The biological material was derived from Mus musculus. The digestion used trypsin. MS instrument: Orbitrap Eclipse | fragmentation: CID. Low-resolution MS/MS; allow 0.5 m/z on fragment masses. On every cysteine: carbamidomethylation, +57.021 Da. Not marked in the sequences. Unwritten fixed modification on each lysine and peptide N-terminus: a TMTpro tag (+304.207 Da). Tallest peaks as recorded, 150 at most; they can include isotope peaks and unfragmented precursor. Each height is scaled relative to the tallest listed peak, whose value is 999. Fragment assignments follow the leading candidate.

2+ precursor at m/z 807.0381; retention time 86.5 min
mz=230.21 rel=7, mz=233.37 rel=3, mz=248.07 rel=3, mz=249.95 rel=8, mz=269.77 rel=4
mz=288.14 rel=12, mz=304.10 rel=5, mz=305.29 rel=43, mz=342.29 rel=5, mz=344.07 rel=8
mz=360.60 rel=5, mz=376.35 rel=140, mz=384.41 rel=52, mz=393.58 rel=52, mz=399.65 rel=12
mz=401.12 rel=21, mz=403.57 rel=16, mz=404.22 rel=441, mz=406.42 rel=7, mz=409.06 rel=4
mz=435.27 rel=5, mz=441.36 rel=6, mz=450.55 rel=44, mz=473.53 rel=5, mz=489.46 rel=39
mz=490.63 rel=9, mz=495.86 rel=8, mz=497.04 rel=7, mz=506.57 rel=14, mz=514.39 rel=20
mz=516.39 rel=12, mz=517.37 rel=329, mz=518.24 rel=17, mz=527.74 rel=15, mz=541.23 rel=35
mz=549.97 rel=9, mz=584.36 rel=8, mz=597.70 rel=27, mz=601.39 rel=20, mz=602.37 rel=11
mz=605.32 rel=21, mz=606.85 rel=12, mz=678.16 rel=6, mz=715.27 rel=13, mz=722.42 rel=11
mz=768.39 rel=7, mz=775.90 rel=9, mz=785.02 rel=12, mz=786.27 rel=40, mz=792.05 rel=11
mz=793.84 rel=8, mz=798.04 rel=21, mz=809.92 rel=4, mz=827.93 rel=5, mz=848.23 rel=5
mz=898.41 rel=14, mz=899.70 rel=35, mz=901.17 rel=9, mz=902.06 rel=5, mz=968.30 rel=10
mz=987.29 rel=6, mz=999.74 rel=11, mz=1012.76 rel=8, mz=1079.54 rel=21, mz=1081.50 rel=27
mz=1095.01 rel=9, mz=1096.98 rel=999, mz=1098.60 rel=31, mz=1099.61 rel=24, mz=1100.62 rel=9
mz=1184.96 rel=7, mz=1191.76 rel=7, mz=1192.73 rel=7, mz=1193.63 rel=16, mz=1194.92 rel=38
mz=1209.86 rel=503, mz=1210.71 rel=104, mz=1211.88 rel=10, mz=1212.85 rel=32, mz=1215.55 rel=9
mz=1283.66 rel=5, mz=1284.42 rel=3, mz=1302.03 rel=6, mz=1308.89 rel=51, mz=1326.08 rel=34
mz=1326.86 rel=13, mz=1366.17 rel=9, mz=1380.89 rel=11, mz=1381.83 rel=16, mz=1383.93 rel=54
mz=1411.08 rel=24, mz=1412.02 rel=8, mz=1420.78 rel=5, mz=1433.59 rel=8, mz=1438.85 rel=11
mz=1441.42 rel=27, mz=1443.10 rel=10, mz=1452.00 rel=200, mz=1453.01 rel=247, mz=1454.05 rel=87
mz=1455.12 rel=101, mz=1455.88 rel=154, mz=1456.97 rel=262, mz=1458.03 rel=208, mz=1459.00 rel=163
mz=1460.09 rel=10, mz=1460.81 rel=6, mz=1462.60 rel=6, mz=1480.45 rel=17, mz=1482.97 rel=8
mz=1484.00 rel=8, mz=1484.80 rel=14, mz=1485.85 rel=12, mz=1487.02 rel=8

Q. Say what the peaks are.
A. 401.12 = y3 | 601.39 = y5 | 1096.98 = y10 | 1209.86 = y11 | 605.32 = y11^2 | 404.22 = b1 | 517.37 = b2 | 899.70 = b6 | 1212.85 = b9 | 1326.08 = b10 | 384.41 = y3-NH3 | 1194.92 = b9-H2O | 1308.89 = b10-NH3 | 376.35 = a1 | 489.46 = a2 | 1411.08 = a11 | 798.04 = precursor-H2O^2 | 518.24 = b2 M+1 | 1210.71 = y11 M+1

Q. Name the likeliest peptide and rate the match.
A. VIPTALLSLLLR
Estimated confidence: 99%

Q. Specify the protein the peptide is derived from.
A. Glucokinase regulatory protein (Gckr, Q91X44), residues 570 to 581.

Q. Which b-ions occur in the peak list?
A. b1, b2, b6, b9 and b10.